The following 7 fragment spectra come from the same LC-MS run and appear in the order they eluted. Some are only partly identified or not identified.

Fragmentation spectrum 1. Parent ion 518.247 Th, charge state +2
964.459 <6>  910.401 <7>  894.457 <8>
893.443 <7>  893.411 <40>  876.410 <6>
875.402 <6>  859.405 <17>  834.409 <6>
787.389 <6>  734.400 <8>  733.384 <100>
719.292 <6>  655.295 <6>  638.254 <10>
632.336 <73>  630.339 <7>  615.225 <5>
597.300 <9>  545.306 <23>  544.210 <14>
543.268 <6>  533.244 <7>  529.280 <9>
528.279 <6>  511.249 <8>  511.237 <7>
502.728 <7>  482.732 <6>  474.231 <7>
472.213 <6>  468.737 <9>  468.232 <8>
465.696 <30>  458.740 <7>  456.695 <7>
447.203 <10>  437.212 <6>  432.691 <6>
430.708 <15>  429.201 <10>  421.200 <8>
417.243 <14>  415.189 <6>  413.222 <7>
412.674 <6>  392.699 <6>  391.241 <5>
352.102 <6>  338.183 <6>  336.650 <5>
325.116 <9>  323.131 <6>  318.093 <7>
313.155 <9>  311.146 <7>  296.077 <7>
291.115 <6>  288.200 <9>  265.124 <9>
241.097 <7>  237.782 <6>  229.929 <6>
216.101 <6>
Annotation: 733.38 -> y6; 632.34 -> y5; 893.41 -> y7; 545.31 -> y4; 417.24 -> y3; 447.20 -> y7(2+); 288.20 -> y2; 964.46 -> y8; 482.73 -> y8(2+); 528.28 -> y4-NH3; 876.41 -> y7-H2O 13C; 875.40 -> y7-H2O
Rank 1: AAC[+57.0215]TSQELR
P(correct): 99%
Lower-ranked matches: none
Monoisotopic mass: 1034.4815 Da | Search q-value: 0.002 | Cleavage: one end was not made by the enzyme

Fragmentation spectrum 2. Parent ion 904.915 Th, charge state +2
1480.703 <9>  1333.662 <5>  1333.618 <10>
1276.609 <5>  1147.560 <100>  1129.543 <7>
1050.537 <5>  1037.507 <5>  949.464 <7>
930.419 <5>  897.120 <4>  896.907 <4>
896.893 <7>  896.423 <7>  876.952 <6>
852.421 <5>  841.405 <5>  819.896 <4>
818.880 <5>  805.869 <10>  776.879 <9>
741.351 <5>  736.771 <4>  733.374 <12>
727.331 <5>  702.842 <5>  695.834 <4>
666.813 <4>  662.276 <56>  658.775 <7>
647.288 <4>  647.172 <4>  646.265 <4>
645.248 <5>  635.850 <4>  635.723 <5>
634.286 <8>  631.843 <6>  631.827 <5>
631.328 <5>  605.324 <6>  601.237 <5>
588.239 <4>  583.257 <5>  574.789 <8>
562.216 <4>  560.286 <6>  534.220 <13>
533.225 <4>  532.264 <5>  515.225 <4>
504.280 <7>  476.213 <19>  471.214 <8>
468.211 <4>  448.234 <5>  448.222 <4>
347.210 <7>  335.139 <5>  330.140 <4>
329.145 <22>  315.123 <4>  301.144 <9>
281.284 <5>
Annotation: 1147.56 -> y12; 662.28 -> b6; 329.15 -> b3; 476.21 -> b4; 733.37 -> y8; 1333.62 -> y14; 1480.70 -> y15; 634.29 -> a6; 949.46 -> y10; 504.28 -> y6; 1129.54 -> y12-H2O; 605.32 -> y7; 1276.61 -> y13; 515.23 -> b5-H2O
Rank 1: [+57.0215]-AAEFGEPTSEQTGTAAGK
P(correct): 35%
Lower-ranked matches: anything else, probability 65%

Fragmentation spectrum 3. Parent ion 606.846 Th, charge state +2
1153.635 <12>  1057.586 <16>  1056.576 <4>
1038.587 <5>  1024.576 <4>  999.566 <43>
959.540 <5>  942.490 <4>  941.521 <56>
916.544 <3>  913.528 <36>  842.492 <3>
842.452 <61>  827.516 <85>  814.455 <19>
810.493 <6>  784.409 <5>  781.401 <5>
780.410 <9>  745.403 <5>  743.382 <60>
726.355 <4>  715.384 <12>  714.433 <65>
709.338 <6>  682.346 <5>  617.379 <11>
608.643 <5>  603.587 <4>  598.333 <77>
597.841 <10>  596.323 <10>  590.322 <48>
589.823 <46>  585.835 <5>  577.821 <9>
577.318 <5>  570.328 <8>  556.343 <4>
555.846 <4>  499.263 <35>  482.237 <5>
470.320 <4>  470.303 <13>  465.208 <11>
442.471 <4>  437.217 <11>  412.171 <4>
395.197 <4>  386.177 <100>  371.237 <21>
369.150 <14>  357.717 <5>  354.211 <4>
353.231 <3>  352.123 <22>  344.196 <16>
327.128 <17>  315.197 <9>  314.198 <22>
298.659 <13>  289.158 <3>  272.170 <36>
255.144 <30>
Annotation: 386.18 -> b3; 827.52 -> y7; 598.33 -> p-NH3(2+); 714.43 -> y6; 842.45 -> b7; 743.38 -> b6; 941.52 -> b8; 999.57 -> y9; 272.17 -> y2; 913.53 -> a8; 499.26 -> b4; 255.14 -> y2-NH3; 371.24 -> y3; 814.46 -> a7; 344.20 -> int PFV; 369.15 -> b3-NH3; 298.66 -> b5(2+); 470.30 -> y4; 715.38 -> a6; 617.38 -> y5; 597.84 -> p-H2O(2+); 596.32 -> b5; 810.49 -> y7-NH3; 482.24 -> b4-NH3; 1038.59 -> b9; 357.72 -> y6(2+); 726.36 -> b6-NH3; 354.21 -> y3-NH3; 353.23 -> y3-H2O
Rank 1: [+57.0215]-RGDLPFVVPR
P(correct): 90%
Lower-ranked matches: none
Monoisotopic mass: 1211.6775 Da

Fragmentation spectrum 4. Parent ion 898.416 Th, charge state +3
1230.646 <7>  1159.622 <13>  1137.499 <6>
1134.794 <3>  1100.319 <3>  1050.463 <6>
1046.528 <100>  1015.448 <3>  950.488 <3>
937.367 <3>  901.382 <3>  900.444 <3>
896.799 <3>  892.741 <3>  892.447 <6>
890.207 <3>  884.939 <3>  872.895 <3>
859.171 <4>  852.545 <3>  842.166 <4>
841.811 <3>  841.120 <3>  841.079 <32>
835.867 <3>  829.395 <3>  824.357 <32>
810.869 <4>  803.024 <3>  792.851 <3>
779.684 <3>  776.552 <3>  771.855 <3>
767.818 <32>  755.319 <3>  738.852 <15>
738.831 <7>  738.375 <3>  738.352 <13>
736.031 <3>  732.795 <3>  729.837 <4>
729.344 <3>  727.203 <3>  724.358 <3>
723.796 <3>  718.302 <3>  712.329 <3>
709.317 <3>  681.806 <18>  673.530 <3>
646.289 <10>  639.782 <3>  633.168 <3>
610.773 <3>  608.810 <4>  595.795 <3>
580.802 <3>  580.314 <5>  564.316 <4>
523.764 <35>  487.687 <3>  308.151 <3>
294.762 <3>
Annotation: none
Rank 1: no peptide assigned

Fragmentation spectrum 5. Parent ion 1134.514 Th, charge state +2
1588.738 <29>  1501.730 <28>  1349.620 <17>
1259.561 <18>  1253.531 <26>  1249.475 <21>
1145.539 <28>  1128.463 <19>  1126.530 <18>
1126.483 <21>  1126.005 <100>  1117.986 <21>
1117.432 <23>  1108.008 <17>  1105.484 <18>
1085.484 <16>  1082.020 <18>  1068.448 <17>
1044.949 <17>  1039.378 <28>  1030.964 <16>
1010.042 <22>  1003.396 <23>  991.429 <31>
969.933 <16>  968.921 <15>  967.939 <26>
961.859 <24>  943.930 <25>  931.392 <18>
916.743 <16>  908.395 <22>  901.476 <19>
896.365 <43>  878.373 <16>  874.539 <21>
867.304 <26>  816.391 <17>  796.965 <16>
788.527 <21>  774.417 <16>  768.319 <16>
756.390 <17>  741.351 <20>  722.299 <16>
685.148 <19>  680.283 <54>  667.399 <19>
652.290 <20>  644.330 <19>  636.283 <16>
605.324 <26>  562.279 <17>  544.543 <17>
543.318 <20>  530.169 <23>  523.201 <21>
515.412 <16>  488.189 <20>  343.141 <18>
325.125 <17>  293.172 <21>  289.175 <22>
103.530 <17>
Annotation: 1126.01 -> p-NH3(2+); 680.28 -> b5; 896.37 -> b7; 991.43 -> b8-H2O; 1588.74 -> y13; 1501.73 -> y12; 1145.54 -> y9; 967.94 -> y15(2+); 652.29 -> a5; 901.48 -> y7; 1105.48 -> b9-H2O; 756.39 -> y6-NH3
Rank 1: FVSC[+57.0215]WSELNEDQQDELIR
P(correct): 50%
Lower-ranked matches: anything else, probability 50%

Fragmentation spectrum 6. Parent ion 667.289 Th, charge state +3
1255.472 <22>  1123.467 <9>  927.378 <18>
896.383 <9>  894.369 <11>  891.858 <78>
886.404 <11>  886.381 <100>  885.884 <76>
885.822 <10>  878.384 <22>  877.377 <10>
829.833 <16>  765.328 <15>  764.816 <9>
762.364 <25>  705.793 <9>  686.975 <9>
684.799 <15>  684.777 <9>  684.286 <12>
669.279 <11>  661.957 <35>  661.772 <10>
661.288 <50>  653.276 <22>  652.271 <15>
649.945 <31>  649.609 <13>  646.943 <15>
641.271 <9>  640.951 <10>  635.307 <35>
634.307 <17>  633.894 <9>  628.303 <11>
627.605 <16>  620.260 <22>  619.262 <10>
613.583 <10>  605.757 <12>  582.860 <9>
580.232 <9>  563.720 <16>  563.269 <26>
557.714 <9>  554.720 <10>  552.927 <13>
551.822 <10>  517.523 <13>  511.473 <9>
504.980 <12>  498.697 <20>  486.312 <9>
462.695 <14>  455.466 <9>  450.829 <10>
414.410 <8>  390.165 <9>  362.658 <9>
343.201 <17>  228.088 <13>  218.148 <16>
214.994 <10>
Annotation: 886.38 -> y15(2+) 13C; 885.88 -> y15(2+); 661.29 -> p-H2O(3+); 563.27 -> y5; 762.36 -> y7; 634.31 -> y6; 343.20 -> b3; 218.15 -> y2; 877.38 -> y15-NH3(2+); 764.82 -> y13(2+)
Rank 1: TQLEELEDELQATEDAK with a calcium ion in place of two protons (+37.947 Da) (unlocalised)
P(correct): 40%
Lower-ranked matches: anything else, probability 60%

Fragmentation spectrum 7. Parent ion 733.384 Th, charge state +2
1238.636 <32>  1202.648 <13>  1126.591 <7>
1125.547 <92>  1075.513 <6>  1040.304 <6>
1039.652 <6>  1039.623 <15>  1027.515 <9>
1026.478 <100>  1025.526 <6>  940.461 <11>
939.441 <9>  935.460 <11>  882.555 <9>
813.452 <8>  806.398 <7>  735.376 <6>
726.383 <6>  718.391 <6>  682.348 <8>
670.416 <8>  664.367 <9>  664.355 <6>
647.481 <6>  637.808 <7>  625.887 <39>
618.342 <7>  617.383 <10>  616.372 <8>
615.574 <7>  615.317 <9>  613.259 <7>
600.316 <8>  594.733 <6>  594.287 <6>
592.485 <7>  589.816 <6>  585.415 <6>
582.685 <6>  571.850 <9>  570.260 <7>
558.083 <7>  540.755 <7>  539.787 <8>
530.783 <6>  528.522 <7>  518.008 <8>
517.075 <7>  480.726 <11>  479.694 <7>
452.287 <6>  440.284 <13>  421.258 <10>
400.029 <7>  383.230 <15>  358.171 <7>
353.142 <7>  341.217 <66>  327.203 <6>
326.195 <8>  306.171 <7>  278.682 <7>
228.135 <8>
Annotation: 1026.48 -> y8; 1125.55 -> y9; 341.22 -> b3; 1238.64 -> y10; 440.28 -> b4; 421.26 -> y3; 939.44 -> y7; 1027.52 -> b9-H2O; 228.14 -> b2; 664.36 -> y5
Rank 1: NLLVSGW[+31.9898]WGFVR
P(correct): 85%
Lower-ranked matches: anything else, probability 15%
Monoisotopic mass: 1464.7514 Da | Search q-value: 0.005

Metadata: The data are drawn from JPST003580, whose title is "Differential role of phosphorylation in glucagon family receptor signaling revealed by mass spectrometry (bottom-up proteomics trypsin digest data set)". The sample material stems from Homo sapiens. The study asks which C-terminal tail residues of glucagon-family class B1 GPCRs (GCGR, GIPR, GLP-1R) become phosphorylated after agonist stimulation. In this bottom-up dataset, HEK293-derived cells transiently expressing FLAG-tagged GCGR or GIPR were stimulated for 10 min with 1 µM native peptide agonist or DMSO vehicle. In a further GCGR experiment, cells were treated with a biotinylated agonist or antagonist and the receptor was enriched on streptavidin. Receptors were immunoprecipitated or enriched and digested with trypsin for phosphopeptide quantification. FreeStyle 293-F lysates; anti-FLAG (or streptavidin) enrichment on AssayMap Bravo; reduction, alkylation, trypsin/Lys-C digest; nanoElute C18 80 min gradient on timsTOF Pro, DDA-PASEF and DIA-PASEF; Mascot search and Skyline quantification. Experimental condition: strain: FreeStyle 293-F; material: cells; treatment: glucagon (1-29); dose: 1 µM; time: 10 min. Protein cleavage by trypsin.